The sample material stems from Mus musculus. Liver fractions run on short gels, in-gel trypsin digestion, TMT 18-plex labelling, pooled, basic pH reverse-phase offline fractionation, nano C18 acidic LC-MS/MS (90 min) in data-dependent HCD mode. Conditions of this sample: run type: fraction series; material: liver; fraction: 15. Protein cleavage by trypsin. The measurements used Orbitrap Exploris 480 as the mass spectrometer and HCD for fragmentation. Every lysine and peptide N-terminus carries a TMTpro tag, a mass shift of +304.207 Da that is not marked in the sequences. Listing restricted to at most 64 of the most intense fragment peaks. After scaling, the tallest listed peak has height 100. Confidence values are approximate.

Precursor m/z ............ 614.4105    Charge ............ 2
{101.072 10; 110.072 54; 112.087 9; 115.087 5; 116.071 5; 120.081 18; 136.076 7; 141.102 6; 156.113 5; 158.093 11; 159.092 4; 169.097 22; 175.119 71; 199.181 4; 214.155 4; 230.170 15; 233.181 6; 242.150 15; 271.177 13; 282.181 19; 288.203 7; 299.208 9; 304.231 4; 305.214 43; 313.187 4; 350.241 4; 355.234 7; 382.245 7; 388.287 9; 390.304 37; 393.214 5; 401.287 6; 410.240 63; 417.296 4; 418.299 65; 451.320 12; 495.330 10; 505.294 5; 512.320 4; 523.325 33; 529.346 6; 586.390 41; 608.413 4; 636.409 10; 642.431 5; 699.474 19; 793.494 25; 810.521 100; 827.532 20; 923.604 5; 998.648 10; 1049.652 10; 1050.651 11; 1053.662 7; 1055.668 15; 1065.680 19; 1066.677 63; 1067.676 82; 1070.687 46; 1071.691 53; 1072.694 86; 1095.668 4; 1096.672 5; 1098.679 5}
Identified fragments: [(101.07, "Q immonium"), (112.09, "R-NH3 immonium"), (158.09, "y1-NH3"), (175.12, "y1"), (271.18, "y2-NH3"), (282.18, "internal-PAL"), (288.20, "y2"), (305.21, "intact tag"), (313.19, "internal-ALQ"), (355.23, "internal-LQI"), (390.30, "a1"), (401.29, "y3"), (410.24, "internal-PALQ"), (418.30, "b1"), (512.32, "y4-NH3"), (523.33, "internal-PALQI"), (529.35, "y4"), (586.39, "b3"), (636.41, "internal-PALQIL"), (642.43, "y5"), (699.47, "b4"), (793.49, "y7-NH3"), (810.52, "y7"), (827.53, "b5")]
Top candidate: IPALQILR (confidence 0.99)
Precursor error: +2.4 ppm
Source protein: Small ribosomal subunit protein mS39 (Ptcd3, Q14C51)
Protein positions: 350-357
Residues whose order the peaks leave open: P2-A3